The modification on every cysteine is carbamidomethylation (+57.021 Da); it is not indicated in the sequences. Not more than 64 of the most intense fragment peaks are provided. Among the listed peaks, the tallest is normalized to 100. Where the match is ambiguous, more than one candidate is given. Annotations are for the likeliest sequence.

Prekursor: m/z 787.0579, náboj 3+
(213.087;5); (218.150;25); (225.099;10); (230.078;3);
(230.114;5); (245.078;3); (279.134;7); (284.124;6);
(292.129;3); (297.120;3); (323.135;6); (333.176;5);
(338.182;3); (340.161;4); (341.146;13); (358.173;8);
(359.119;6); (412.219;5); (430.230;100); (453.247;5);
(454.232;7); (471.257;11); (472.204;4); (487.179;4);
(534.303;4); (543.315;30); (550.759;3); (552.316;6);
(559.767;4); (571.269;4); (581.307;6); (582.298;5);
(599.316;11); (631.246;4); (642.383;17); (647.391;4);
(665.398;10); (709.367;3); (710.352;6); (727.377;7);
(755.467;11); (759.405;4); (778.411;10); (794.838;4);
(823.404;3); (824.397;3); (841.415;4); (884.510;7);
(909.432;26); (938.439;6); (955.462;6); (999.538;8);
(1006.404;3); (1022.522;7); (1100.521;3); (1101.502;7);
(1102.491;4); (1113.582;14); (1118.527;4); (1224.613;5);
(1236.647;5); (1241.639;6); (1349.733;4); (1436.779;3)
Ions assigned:
430.230,y4+
543.315,y5+
218.150,y2+
642.383,y6+
1113.582,y10+
341.146,b3-NH3+
471.257,b4+
599.316,b5+
755.467,y7+
358.173,b3+
999.538,y9+
454.232,b4-NH3+
727.377,b6+
884.510,y8+
1101.502,b9-NH3+
359.119,internal NDE
284.124,internal PDA
938.439,b8-NH3+
581.307,b5-H2O+
1241.639,y11+
955.462,b8+
710.352,b6-NH3+
213.087,b2-NH3+
412.219,y4-H2O+
1224.613,y11-NH3+
453.247,b4-H2O+
230.114,b2+
333.176,y3+
472.204,internal NDEL
841.415,b7+
487.179,internal QNDE
1118.527,b9+
340.161,b3-H2O+
824.397,b7-NH3+
292.129,internal YQ
245.078,internal DE
709.367,b6-H2O+
1100.521,b9-H2O+
230.078,internal ND
823.404,b7-H2O+
Best candidate: QTQLQQNNYQNDELVIPDAK, probability 99%
Mods: none
Calculated monoisotopic mass: 2358.1452 Da
Precursor error: +2.8 ppm
Backbone bonds with an ion: 17 of 19
From protein: Enhancer of mRNA-decapping protein 3 (EDC3, P39998)
Protein positions: 142-161
Organism: Saccharomyces cerevisiae
Precursor neutral mass: 2358.152 Da
Residues the ladder does not order: Q1-T2, A19-K20

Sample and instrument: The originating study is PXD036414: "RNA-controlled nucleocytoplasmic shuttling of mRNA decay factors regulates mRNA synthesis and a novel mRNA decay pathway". Source species: Saccharomyces cerevisiae. FLAG-tagged Xrn1 interactome affinity purified from yeast, separated by SDS-PAGE, in-gel trypsin digestion, LC-MS/MS on Q Exactive. Sample details: treatment: anti-FLAG pull-down (bait Xrn1-FLAG); extract: SDS-PAGE in-gel tryptic digest. Proteolysis was carried out with trypsin. Note that the data were acquired on Q Exactive with HCD fragmentation.